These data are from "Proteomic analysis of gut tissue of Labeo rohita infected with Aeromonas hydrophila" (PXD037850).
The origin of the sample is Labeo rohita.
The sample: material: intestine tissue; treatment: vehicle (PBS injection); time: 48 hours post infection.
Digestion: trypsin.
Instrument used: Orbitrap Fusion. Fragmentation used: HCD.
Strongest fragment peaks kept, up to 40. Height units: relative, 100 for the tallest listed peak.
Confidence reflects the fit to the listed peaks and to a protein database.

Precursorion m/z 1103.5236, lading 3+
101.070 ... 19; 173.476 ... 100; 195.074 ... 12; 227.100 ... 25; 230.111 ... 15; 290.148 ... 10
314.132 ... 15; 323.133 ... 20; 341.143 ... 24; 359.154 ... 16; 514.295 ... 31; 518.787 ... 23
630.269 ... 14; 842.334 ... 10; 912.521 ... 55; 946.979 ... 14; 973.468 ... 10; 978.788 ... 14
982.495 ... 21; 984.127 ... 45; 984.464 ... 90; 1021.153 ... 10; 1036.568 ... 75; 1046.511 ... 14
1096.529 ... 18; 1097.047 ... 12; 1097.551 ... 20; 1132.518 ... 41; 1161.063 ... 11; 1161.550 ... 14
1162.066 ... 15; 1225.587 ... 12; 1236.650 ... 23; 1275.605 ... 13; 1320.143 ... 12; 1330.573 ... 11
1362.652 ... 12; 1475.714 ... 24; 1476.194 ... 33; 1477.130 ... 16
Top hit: ETQPESSTQETQAEAAANAQAEPPKAEPQAAK [0.90]
PTMs: none
Error: +1.5 ppm
Bonds covered: 8 of 31
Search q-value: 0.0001
Fragment assignments:
101.070,Q immonium
314.132,int PES
341.143,b(3)-H2O
359.154,b(3)
514.295,y(5)
518.787,y(10)^2
630.269,int PESSTQ
842.334,b(8)-H2O
973.468,y(20)-NH3^2
984.127,y(29)^3
984.464,y(29)^3 isotope
1036.568,y(10)
1096.529,y(22)^2
1161.063,y(23)^2
1236.650,y(12)
1275.605,y(25)^2
1362.652,y(27)^2
1475.714,y(29)^2